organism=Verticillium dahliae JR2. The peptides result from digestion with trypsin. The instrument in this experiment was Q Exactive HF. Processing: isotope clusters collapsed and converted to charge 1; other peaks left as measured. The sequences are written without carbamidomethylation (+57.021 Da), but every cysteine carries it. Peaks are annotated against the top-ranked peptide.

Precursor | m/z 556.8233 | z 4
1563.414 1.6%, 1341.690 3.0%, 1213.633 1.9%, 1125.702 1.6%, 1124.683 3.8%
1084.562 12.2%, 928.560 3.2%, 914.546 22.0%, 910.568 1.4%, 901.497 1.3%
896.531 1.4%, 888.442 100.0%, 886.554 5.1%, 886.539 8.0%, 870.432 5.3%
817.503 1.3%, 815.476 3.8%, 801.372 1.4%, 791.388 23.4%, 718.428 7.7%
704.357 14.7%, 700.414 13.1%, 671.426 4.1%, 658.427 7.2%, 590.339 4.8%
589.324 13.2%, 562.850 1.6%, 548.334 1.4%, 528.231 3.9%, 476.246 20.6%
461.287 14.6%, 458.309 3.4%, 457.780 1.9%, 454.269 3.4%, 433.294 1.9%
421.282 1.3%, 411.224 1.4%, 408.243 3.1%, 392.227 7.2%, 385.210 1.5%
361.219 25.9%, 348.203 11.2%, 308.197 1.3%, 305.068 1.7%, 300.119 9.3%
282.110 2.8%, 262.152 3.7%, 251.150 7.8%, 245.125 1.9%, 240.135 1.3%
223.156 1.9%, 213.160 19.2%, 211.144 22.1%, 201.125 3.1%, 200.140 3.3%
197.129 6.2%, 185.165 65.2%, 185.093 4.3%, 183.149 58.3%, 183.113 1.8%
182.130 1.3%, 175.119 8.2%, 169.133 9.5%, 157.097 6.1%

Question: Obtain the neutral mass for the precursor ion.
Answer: 2223.264 Da = 4 × (m/z − 1.00728).

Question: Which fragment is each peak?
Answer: 888.442 -> y8 | 185.165 -> a2 | 183.149 -> internal PL-CO | 361.219 -> y3 | 791.388 -> y7 | 211.144 -> internal PL | 476.246 -> y4 | 213.160 -> b2 | 704.357 -> y6 | 461.287 -> internal LPLH | 1084.562 -> y10 | 348.203 -> internal PLH | 169.133 -> internal VP-CO | 300.119 -> internal PSD | 175.119 -> y1 | 251.150 -> internal LH | 718.428 -> internal PLHLKE | 197.129 -> internal VP | 157.097 -> internal PS-CO | 870.432 -> y8-H2O | 185.093 -> internal PS | 671.426 -> internal PLPLHL | 528.231 -> internal PSDID | 262.152 -> y2 | 454.269 -> internal KEPV | 1341.690 -> y12 | 282.110 -> internal PSD-H2O | 245.125 -> y2-NH3 | 223.156 -> internal LH-CO | 421.282 -> internal PLPL | 308.197 -> internal PLP | 901.497 -> y16(2+)

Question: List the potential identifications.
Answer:
- IVPLPLHLKEPVPSDIDVSR (confidence 99%)

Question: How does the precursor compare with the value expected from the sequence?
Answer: The m/z should be 556.8230 in theory, so the error is +0.6 ppm.